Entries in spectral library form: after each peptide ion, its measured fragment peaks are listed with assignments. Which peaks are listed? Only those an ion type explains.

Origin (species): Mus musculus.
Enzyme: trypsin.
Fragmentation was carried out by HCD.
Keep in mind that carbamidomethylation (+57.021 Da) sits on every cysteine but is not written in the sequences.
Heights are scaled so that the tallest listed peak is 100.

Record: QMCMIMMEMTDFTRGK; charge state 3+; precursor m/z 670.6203
101.07|9% [a(1)];102.06|19% [imm E];104.05|100% [imm M];120.08|8% [imm F];129.10|12% [y(1)-H2O];
133.04|75% [imm C(cam)];147.11|12% [y(1)];217.14|32% [int(MI-CO)];232.11|12% [a(2)];235.09|13% [int(MM-CO)];
245.13|16% [int(MI)];260.11|10% [b(2)];263.09|10% [int(MM)];264.08|17% [int(MC-CO)];292.08|19% [int(MC)];
402.13|20% [b(3)-H2O];403.11|94% [b(3)-NH3];405.16|16% [int(CMI)];420.14|10% [b(3)];461.28|14% [y(4)];
608.35|70% [y(5)];646.25|60% [b(5)-H2O];664.26|13% [b(5)];723.38|53% [y(6)];777.29|33% [b(6)-H2O];
824.43|83% [y(7)];955.46|55% [y(8)];1084.51|46% [y(9)];1215.55|20% [y(10)];1346.58|12% [y(11)]
Reliability: firm

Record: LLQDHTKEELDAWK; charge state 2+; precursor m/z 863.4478
101.07|22% [imm Q];110.07|46% [imm H];129.10|52% [y(1)-H2O];130.09|48% [y(1)-NH3];147.11|73% [y(1)];
159.09|100% [imm W];199.18|69% [a(2)];227.18|24% [b(2)];333.19|75% [y(2)];404.23|50% [y(3)];
519.26|18% [y(4)];579.32|16% [a(5)];607.32|16% [b(5)];628.81|18% [y(10)++];741.36|12% [y(12)-H2O++];
1018.52|21% [y(8)];1094.54|19% [b(9)]
Reliability: firm

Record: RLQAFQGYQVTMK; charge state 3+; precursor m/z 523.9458
101.07|23% [imm Q];104.05|1% [imm M];120.08|100% [imm F];129.10|11% [y(1)-H2O];130.09|7% [y(1)-NH3];
136.08|33% [imm Y];147.11|16% [y(1)];181.10|2% [y(3)-H2O++];191.12|2% [b(3)-NH3++];193.10|11% [int(GY-CO)];
201.12|2% [int(VT)];221.09|2% [int(GY)];253.17|2% [b(2)-NH3];270.19|8% [b(2)];278.15|10% [y(2)];
292.13|6% [int(YQ)];349.15|10% [int(QGY)];379.20|14% [y(3)];381.22|5% [b(3)-NH3];398.25|18% [b(3)];
441.29|36% [a(4)];448.22|2% [int(GYQV)];452.26|2% [b(4)-NH3];469.29|55% [b(4)];478.27|9% [y(4)];
588.32|2% [y(5)-H2O];588.36|22% [a(5)];589.30|3% [y(5)-NH3];599.33|2% [b(5)-NH3];606.33|2% [y(5)];
616.36|14% [b(5)];773.44|2% [a(7)];801.43|7% [b(7)];826.41|7% [y(7)];937.45|3% [y(8)-NH3]
Reliability: firm

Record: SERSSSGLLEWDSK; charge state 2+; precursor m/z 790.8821
101.11|2% [imm K];102.06|5% [imm E];129.10|49% [y(1)-H2O];130.09|28% [y(1)-NH3];147.11|36% [y(1)];
159.09|55% [imm W];171.11|2% [int(GL)];175.07|2% [int(SS)];189.09|6% [a(2)];215.14|6% [int(LE-CO)];
216.13|21% [y(2)-H2O];217.08|6% [b(2)];217.12|2% [y(2)-NH3];234.15|100% [y(2)];243.13|5% [int(LE)];
302.11|6% [int(WD)];331.16|6% [y(3)-H2O];349.17|36% [y(3)];356.16|2% [b(3)-NH3];373.18|7% [b(3)];
389.15|2% [int(WDS)];402.70|6% [b(8)++];459.24|2% [b(9)++];460.21|2% [b(4)];517.24|4% [y(4)-H2O];
535.25|27% [y(4)];616.80|2% [b(11)++];634.28|2% [b(6)];646.28|6% [y(5)-H2O];664.29|8% [y(5)];
682.84|5% [y(12)++];691.30|9% [b(7)];776.39|16% [a(8)];777.38|6% [y(6)];781.87|10% [prec-H2O++];
787.35|2% [b(8)-NH3];804.39|39% [b(8)];889.48|24% [a(9)];917.47|26% [b(9)];1018.52|27% [a(10)];
1046.51|68% [b(10)];1232.59|7% [b(11)];1347.62|42% [b(12)]
Reliability: firm